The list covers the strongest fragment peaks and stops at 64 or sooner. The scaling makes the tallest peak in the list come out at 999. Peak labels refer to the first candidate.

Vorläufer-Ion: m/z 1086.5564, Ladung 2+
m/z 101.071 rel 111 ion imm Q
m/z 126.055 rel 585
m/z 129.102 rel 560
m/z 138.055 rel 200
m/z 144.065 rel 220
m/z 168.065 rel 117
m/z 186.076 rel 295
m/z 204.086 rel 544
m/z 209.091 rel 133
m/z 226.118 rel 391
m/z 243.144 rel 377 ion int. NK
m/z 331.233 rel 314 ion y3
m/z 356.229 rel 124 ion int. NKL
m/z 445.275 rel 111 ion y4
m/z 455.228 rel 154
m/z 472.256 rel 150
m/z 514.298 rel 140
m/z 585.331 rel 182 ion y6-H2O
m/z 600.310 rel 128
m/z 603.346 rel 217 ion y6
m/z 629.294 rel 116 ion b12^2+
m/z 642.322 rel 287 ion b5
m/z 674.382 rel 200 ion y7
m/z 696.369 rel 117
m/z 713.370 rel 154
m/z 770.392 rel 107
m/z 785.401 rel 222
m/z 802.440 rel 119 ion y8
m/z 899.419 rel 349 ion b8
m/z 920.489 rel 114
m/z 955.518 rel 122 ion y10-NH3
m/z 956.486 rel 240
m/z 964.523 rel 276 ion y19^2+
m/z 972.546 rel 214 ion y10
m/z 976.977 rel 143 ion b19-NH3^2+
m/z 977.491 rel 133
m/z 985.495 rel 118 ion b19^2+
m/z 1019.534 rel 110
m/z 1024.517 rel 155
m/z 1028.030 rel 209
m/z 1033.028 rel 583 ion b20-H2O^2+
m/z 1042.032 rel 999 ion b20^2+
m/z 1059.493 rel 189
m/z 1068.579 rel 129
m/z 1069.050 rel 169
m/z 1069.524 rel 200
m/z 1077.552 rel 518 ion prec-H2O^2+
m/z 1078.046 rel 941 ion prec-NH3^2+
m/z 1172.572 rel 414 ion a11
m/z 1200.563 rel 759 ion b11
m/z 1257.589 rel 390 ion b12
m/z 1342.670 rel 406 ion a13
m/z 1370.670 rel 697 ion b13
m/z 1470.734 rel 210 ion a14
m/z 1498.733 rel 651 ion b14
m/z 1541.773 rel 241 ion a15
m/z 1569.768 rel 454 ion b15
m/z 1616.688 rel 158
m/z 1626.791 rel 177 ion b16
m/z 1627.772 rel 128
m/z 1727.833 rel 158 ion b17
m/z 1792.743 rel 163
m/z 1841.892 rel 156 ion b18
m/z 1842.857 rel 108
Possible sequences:
1. EDQLRAGEGMIGLQAGTNKLA [very high]
Modifications: none
Formula: C90H154N28O32S
Monoisotopic mass: 2171.1005 Da
Precursor mass error: -1.0 ppm
Cleavages seen: 13 of 20

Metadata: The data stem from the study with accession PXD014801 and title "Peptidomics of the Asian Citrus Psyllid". The sample was obtained from Diaphorina citri. Protease treatment was omitted before the peptides were measured. Which instrument? Orbitrap Fusion Lumos.